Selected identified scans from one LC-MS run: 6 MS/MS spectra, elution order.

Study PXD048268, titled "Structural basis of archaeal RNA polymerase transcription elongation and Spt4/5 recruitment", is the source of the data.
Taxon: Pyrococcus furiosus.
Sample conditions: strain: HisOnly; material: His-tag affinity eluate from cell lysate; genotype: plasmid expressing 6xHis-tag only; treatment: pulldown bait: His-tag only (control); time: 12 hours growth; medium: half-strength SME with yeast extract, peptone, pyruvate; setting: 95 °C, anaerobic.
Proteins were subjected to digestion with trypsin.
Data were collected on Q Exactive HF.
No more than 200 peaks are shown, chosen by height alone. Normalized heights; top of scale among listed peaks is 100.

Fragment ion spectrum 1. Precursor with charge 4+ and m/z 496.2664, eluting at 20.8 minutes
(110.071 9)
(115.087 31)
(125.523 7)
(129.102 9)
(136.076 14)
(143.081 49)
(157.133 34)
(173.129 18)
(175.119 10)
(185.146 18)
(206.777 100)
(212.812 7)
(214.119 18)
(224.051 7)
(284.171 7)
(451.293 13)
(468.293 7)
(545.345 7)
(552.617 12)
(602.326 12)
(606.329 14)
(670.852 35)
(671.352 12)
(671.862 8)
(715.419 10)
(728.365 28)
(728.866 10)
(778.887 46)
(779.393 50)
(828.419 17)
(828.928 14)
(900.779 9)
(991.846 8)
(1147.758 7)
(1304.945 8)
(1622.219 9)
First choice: AAAIVTDEGGRTSHAAIVSR 99%
Ion assignments:
* 110.071 = immonium H
* 115.087 = a2+
* 143.081 = b2+
* 175.119 = y1+
* 214.119 = b3+
* 545.345 = y5+
* 552.617 = y16+++
* 606.329 = y12++
* 670.852 = y13++
* 671.352 = y13++ isotope
* 728.365 = y14++
* 728.866 = y14++ isotope
* 778.887 = y15++
* 779.393 = y15++ isotope
* 828.419 = b9+

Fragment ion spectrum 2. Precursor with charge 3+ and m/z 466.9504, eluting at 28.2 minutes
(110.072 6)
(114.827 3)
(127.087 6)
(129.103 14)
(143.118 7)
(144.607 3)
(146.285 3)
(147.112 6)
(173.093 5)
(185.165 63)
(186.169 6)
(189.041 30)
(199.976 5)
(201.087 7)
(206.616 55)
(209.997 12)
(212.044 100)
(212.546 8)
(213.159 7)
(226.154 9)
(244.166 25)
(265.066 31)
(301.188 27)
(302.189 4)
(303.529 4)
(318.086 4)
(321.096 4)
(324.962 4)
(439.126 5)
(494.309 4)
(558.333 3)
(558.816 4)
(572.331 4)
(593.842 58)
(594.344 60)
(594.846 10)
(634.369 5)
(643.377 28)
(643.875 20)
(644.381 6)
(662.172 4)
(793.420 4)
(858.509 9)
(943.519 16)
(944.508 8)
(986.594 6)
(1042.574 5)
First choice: IVAETIRTTLGPK 99%
Ion assignments:
* 129.103 = y1-H2O+
* 147.112 = y1+
* 185.165 = a2+
* 186.169 = a2+ isotope
* 213.159 = b2+
* 226.154 = y2-H2O+
* 244.166 = y2+
* 301.188 = y3+
* 302.189 = y3+ isotope
* 558.333 = y10++
* 593.842 = y11++
* 594.344 = y11++ isotope
* 594.846 = y11++ 2nd isotope
* 634.369 = y12-H2O++
* 643.377 = y12++
* 643.875 = y12++ isotope
* 644.381 = y12++ 2nd isotope
* 986.594 = y9+

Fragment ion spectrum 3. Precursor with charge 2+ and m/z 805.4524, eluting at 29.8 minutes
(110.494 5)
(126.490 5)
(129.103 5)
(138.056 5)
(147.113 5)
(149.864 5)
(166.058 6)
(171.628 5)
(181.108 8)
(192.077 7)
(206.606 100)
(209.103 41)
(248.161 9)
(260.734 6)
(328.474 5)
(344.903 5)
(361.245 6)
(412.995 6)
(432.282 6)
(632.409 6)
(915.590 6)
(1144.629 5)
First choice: AHKENDGLITVALTK 99%
Ion assignments:
* 129.103 = y1-H2O+
* 147.113 = y1+
* 181.108 = a2+
* 209.103 = b2+
* 248.161 = y2+
* 361.245 = y3+
* 432.282 = y4+
* 915.590 = y9+

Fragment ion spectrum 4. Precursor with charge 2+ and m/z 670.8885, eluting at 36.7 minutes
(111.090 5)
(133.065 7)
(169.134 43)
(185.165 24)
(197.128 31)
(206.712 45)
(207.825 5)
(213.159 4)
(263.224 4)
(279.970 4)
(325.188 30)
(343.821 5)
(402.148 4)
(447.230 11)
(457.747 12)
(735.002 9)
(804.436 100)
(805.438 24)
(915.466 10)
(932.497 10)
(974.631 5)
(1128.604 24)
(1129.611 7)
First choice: IVPVQPFIANSR 90%
Ion assignments:
* 169.134 = int. VP-CO
* 185.165 = a2+
* 197.128 = int. VP
* 213.159 = b2+
* 325.188 = int. PVQ
* 447.230 = y4+
* 457.747 = y8-H2O++
* 804.436 = y7+
* 805.438 = y7+ isotope
* 915.466 = y8-NH3+
* 932.497 = y8+
* 1128.604 = y10+
* 1129.611 = y10+ isotope

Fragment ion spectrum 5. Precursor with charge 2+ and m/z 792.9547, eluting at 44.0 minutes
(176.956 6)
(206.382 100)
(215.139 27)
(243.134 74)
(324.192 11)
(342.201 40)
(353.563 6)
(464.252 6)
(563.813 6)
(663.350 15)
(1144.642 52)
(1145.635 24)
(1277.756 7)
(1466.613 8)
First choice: ELVVPGTLLAQGPYK 90%
Ion assignments:
* 215.139 = a2+
* 243.134 = b2+
* 324.192 = b3-H2O+
* 342.201 = b3+
* 464.252 = y4+
* 563.813 = y11-H2O++
* 663.350 = y6+
* 1144.642 = y11+

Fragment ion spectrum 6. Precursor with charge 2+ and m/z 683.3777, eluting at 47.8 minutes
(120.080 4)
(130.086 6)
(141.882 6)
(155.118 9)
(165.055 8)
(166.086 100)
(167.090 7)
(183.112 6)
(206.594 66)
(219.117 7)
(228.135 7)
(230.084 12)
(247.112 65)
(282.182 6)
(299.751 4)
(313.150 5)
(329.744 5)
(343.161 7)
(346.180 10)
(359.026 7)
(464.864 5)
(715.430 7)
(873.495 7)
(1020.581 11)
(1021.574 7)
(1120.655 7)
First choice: VM(ox)VFSAIDNLIK 90%
Ion assignments:
* 120.080 = immonium F
* 130.086 = y1-NH3+
* 183.112 = b2-CH4SO+
* 219.117 = a2+
* 247.112 = b2+
* 282.182 = b3-CH4SO+
* 343.161 = int. IDN
* 346.180 = b3+
* 715.430 = y6+
* 873.495 = y8+
* 1020.581 = y9+